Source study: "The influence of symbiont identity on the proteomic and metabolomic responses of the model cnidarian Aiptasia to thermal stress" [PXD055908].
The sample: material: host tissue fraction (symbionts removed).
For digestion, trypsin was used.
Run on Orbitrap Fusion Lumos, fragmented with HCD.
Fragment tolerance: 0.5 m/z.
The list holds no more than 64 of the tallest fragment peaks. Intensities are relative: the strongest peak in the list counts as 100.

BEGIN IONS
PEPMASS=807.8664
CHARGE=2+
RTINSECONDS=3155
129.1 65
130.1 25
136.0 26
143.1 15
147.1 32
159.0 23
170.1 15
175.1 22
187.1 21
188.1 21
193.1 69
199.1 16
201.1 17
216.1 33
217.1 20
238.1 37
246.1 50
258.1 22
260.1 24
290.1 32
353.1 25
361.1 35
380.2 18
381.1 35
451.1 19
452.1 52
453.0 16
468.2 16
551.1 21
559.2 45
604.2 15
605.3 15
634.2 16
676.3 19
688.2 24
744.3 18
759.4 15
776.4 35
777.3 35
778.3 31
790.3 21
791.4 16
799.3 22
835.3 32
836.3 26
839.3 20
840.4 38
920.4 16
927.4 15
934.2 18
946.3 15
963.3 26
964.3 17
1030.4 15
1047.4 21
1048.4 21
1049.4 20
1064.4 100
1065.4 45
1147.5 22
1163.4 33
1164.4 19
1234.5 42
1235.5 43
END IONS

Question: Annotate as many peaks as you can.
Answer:
* 175.1 = y1+
* 246.1 = y2+
* 361.1 = y3+
* 559.2 = y5+
* 688.2 = y6+
* 835.3 = y7+
* 963.3 = y8+
* 1064.4 = y9+
* 1163.4 = y10+
* 1234.5 = y11+
* 381.1 = b2+
* 452.1 = b3+
* 551.1 = b4+
* 927.4 = b7+
* 946.3 = y8-NH3+
* 1047.4 = y9-NH3+
* 634.2 = b5-H2O+
* 193.1 = a1+
* 353.1 = a2+
* 136.0 = Y immonium
* 453.0 = b3+ 13C
* 964.3 = y8+ 13C
* 1065.4 = y9+ 13C
* 1164.4 = y10+ 13C

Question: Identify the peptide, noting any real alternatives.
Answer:
* [+57.0215]-YC[+57.0215]AVTQFEPTDAR, 90%

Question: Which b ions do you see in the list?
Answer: b2, b3, b4 and b7.

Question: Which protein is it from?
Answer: Aminopeptidase (A0A913YH94), residues 180 to 192.

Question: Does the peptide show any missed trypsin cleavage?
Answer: None were missed.